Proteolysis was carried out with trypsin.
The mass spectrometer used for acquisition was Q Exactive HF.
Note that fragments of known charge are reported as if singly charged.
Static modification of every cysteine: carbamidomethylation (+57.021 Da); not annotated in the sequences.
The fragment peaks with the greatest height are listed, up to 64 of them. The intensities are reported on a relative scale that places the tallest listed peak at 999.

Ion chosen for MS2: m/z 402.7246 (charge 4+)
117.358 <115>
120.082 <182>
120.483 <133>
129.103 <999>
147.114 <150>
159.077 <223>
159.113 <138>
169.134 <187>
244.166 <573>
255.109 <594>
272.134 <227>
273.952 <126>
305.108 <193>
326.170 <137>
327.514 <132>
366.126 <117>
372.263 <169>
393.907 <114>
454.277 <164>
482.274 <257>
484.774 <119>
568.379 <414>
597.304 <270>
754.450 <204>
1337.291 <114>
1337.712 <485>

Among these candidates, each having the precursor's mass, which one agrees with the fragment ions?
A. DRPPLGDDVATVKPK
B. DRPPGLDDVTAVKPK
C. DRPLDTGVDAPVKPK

Result: C, DRPLDTGVDAPVKPK. Ion matches (b and y): 4 for A, 4 for B and 8 for C.

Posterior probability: 0.99
Peak identities:
129.103	y1-H2O
255.109	b2-NH3
244.166	y2
568.379	y5
597.304	b5
482.274	b4
272.134	b2
159.077	int(TG)
754.450	y7
372.263	y3
454.277	a4
147.114	y1
326.170	int(PLD)